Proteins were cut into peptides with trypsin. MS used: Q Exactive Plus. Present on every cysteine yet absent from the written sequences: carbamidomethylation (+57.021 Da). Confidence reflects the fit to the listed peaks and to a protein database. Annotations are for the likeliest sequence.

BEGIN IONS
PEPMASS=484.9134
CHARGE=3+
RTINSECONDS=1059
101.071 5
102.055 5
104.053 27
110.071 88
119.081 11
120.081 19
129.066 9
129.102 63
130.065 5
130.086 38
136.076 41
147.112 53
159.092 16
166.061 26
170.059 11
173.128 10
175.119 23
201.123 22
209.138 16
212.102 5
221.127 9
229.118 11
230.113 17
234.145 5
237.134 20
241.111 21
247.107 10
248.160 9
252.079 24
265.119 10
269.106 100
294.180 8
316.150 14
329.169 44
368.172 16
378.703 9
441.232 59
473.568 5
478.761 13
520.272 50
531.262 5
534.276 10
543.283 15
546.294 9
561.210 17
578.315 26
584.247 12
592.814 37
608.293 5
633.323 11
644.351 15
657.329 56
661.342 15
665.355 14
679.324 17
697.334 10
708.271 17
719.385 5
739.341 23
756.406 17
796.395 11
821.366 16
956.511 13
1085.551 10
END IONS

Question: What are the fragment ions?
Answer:
ion	m/z
y1	147.11
y2	248.16
y5	520.27
y6	657.33
y6(2+)	329.17
y7	756.41
y7(2+)	378.70
y9	956.51
y9(2+)	478.76
y10	1085.55
y10(2+)	543.28
y11(2+)	592.81
y12(2+)	661.34
y12(3+)	441.23
b2	269.11
b3	368.17
b5	584.25
b6	697.33
b7	796.40
y1-H2O	129.10
y1-NH3	130.09
y10-H2O(2+)	534.28
b6-H2O	679.32
a2	241.11
int. SL-CO	173.13
int. SL	201.12
int. HV-CO	209.14
int. VE	229.12
int. HV	237.13
int. VES	316.15
imm E	102.06
imm M	104.05
imm H	110.07

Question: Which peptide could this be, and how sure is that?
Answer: MHVESLVHGNTTK (almost certain)